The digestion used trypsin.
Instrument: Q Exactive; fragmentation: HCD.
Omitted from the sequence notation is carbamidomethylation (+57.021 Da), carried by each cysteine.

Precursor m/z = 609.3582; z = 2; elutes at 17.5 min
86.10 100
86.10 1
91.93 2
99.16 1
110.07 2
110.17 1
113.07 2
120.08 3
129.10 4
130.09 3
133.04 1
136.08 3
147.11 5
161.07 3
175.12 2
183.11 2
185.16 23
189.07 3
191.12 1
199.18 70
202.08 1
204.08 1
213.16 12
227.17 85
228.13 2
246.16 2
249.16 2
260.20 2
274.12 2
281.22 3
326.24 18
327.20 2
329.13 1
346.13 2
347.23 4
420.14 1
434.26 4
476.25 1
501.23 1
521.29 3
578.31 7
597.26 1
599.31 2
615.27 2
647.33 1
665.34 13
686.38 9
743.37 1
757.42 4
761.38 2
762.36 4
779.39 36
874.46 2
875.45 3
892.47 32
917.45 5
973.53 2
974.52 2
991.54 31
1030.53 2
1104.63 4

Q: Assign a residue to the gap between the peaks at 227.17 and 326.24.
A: The difference is 99.07, which corresponds to valine (V), residue mass 99.07.

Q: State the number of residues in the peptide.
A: Length: 12 residues.

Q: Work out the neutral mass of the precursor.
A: 1216.702 Da. Working: subtract the proton mass 1.00728 from the m/z, then multiply by 2.

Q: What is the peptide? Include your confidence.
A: {"ILVINSGSSSLK": "99%"}

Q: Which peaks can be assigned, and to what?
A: {"147.11": "y1", "260.20": "y2", "347.23": "y3", "434.26": "y4", "521.29": "y5", "578.31": "y6", "665.34": "y7", "779.39": "y8", "892.47": "y9", "991.54": "y10", "1104.63": "y11", "227.17": "b2", "326.24": "b3", "129.10": "y1-H2O", "130.09": "y1-NH3", "647.33": "y7-H2O", "761.38": "y8-H2O", "762.36": "y8-NH3", "874.46": "y9-H2O", "875.45": "y9-NH3", "973.53": "y10-H2O", "974.52": "y10-NH3", "199.18": "a2", "185.16": "int(LV-CO)", "202.08": "int(NS)", "213.16": "int(LV)", "228.13": "int(IN)", "327.20": "int(VIN)", "346.13": "int(NSGS)", "86.10": "imm. L/I"}

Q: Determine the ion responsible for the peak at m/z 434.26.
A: m/z 434.26 is identified as y4, representing the last 4 residues (SSLK), charge 1+.

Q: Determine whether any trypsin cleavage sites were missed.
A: Zero missed sites.

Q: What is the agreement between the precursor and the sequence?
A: The calculated value is m/z 609.3586, and the resulting error is -0.7 ppm.

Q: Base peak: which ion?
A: Ion imm. L/I is the peak at m/z 86.10: the immonium ion of leucine or isoleucine.